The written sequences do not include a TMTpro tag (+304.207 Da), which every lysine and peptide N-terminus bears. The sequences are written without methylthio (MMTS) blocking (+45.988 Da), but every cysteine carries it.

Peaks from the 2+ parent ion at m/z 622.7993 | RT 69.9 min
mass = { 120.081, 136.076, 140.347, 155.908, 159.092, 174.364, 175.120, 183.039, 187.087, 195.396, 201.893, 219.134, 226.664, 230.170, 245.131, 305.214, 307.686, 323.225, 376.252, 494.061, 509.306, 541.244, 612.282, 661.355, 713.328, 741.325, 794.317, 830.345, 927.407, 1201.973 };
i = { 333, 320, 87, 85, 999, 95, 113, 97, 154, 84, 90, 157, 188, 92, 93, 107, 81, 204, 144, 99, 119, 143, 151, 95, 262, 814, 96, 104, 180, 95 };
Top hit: SCAEWVSL (98%)
Calculated mass: 1243.5902 Da; Precursor error: -4.9 ppm; Share of listed intensity explained: 50%; Taxon: Homo sapiens; Residues the ladder does not order: S1-C2, S7-L8
Ions assigned:
| m/z | ion |
|---|---|
| 159.09 | Imm-W |
| 219.13 | y2+ |
| 305.21 | whole tag |
| 541.24 | b2+ |
| 612.28 | b3+ |
| 713.33 | a4+ |
| 741.33 | b4+ |
| 927.41 | b5+ |

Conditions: Sample species: Homo sapiens. enzyme=trypsin. Recorded with HCD fragmentation (instrument: Orbitrap Exploris 480).